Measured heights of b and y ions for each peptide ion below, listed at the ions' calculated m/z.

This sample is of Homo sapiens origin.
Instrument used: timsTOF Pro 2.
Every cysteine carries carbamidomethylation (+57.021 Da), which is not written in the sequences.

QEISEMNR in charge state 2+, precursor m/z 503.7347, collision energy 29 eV
[371.193,428] "b3"
[587.267,941] "b5"
[636.277,1000] "y5"
[749.361,975] "y6"
[878.404,412] "y7"

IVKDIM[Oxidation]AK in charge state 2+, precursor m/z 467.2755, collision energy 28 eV
[456.282,237] "b4"
[478.269,379] "y4"
[569.366,240] "b5"
[593.296,291] "y5"
[721.391,1000] "y6"
[787.438,175] "b7"
[820.460,379] "y7"

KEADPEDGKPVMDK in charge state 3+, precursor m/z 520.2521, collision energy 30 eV
[387.713,273] "y7^2"
[393.180,82] "y3"
[444.209,426] "b4"
[485.727,447] "b9^2"
[558.274,368] "y10^2"
[589.301,1000] "y5"
[615.787,219] "y11^2"
[670.304,328] "b6"
[706.822,629] "b13^2"
[715.827,705] "y13^2"
[717.396,195] "y6"
[774.418,207] "y7"
[785.331,237] "b7"
[842.353,307] "b8"
[889.445,231] "y8"
[970.448,277] "b9"
[1018.487,122] "y9"

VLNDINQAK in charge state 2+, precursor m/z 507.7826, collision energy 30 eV
[442.230,645] "b4"
[460.251,522] "y4"
[573.336,839] "y5"
[688.362,529] "y6"
[802.405,1000] "y7"
[915.489,323] "y8"

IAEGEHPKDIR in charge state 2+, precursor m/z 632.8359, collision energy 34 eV
[288.203,973] "y2"
[403.230,1000] "y3"
[628.378,538] "y5"
[637.294,467] "b6"
[765.437,473] "y6"
[951.501,228] "y8"
[977.469,707] "b9"
[1090.553,76] "b10"

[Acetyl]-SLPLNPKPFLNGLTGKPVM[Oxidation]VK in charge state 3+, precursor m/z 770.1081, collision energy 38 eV
[246.181,862] "y2"
[340.187,301] "b3"
[494.797,832] "y9^2"
[567.314,673] "b5"
[580.329,689] "y11^2"
[589.338,521] "y5"
[632.358,434] "b11^2"
[660.869,260] "b12^2"
[710.405,449] "y13^2"
[774.454,479] "y7"
[871.505,1000] "y16^2"
[875.502,536] "y8"
[909.020,148] "b17^2"
[928.527,383] "y17^2"
[985.069,729] "y18^2"
[988.586,367] "y9"
[1032.072,505] "b19^2"
[1033.595,515] "y19^2"
[1036.583,424] "b9"
[1081.606,873] "b20^2"
[1159.650,306] "y11"
[1320.731,485] "b12"

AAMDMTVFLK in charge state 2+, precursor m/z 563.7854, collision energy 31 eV
[260.197,753] "y2"
[407.265,1000] "y3"
[506.334,578] "y4"
[607.381,768] "y5"
[738.422,993] "y6"
[853.449,986] "y7"
[984.489,866] "y8"

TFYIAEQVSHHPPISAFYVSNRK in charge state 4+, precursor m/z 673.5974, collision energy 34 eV
[412.187,581] "b3"
[504.289,245] "y4"
[596.308,593] "b5"
[603.357,374] "y5"
[689.878,1000] "y12^2"
[758.407,369] "y13^2"
[766.421,42] "y6"
[870.452,398] "y15^2"
[889.947,199] "b16^2"
[913.489,361] "y7"
[963.481,639] "b17^2"
[1071.558,266] "y9"
[1084.056,523] "y19^2"
[1281.695,361] "y11"
[1313.627,95] "b11"

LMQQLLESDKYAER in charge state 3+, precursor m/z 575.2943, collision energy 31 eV
[375.199,348] "y3"
[434.712,495] "y7^2"
[499.233,538] "y8^2"
[538.262,456] "y4"
[555.775,344] "y9^2"
[612.317,456] "y10^2"
[614.333,210] "b5"
[666.357,269] "y5"
[676.346,718] "y11^2"
[727.417,289] "b6"
[740.376,1000] "y12^2"
[781.384,616] "y6"
[805.896,744] "y13^2"
[868.416,308] "y7"
[997.458,420] "y8"
[1058.519,361] "b9"
[1110.543,292] "y9"
[1223.627,180] "y10"
[1351.685,390] "y11"

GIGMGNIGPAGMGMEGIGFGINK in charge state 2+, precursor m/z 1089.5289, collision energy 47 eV
[261.156,474] "y2"
[374.240,624] "y3"
[416.196,838] "b5"
[431.261,773] "y4"
[530.239,584] "b6"
[578.330,753] "y5"
[635.351,539] "y6"
[643.323,941] "b7"
[700.345,1000] "b8"
[748.435,721] "y7"
[805.457,714] "y8"
[868.435,669] "b10"
[925.456,610] "b11"
[934.499,571] "y9"
[1056.496,669] "b12"
[1065.540,766] "y10"
[1122.561,461] "y11"
[1244.558,162] "b14"
[1253.602,876] "y12"
[1310.623,721] "y13"
[1373.601,461] "b15"
[1430.623,571] "b16"
[1478.713,682] "y15"
[1535.734,630] "y16"
[1543.707,649] "b17"
[1648.819,305] "y17"

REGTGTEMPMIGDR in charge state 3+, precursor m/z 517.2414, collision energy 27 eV
[344.676,177] "y6^2"
[347.167,354] "y3"
[444.220,443] "b4"
[460.251,139] "y4"
[480.216,443] "b9^2"
[501.242,151] "b5"
[591.292,568] "y5"
[602.278,270] "b11^2"
[602.289,284] "b6"
[688.345,1000] "y6"
[731.332,765] "b7"
[819.385,380] "y7"
[862.372,759] "b8"
[948.428,267] "y8"
[1090.466,38] "b10"